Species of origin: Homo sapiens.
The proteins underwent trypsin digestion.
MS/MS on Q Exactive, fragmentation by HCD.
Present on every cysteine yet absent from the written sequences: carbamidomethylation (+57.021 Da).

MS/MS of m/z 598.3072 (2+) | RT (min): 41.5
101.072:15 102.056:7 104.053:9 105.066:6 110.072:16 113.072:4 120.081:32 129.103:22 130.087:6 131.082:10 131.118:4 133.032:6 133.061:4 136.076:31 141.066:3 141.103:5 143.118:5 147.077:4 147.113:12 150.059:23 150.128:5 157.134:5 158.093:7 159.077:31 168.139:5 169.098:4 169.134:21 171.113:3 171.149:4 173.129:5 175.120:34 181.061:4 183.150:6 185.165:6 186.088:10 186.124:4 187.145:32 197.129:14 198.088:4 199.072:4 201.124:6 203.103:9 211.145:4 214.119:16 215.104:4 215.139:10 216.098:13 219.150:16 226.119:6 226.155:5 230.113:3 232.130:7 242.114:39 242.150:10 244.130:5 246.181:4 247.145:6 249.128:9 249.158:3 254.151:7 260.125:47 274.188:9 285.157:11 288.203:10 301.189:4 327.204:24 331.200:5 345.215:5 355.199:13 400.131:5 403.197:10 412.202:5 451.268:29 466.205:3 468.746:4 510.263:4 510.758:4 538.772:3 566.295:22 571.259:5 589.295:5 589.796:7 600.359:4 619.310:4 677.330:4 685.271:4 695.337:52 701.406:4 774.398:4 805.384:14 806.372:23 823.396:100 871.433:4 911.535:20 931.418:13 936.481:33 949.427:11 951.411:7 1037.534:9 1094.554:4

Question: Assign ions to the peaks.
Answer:
| m/z | ion |
|---|---|
| 101.072 | imm(Q) |
| 102.056 | imm(E) |
| 131.082 | a2 |
| 136.076 | imm(Y) |
| 141.066 | b2-18 |
| 158.093 | y1-17 |
| 159.077 | b2 |
| 175.120 | y1 |
| 187.145 | int. TI-28 |
| 197.129 | int. TI-18 |
| 215.139 | int. TI |
| 232.130 | a3 |
| 242.114 | b3-18 |
| 242.150 | int. IQ |
| 260.125 | b3 |
| 288.203 | y2 |
| 355.199 | b4-18 |
| 403.197 | y6-18^2 |
| 412.202 | y6^2 |
| 451.268 | y3 |
| 468.746 | y7^2 |
| 510.263 | y8-18^2 |
| 510.758 | y8-17^2 |
| 538.772 | y9-18^2 |
| 566.295 | y4 |
| 589.295 | prec-18^2 |
| 589.796 | prec-17^2 |
| 677.330 | y5-18 |
| 695.337 | y5 |
| 805.384 | y6-18 |
| 806.372 | y6-17 |
| 823.396 | y6 |
| 936.481 | y7 |
| 1037.534 | y8 |
| 1094.554 | y9 |

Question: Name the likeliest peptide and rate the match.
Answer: TGTIQEDYLR (confidence 0.99)

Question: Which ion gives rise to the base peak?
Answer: m/z 823.396 represents y6, namely the last 6 residues (QEDYLR), charge 1+.

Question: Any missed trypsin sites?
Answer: No site was missed.

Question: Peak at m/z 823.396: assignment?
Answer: mz=823.396; ion=y6; description=the last 6 residues (QEDYLR), charge 1+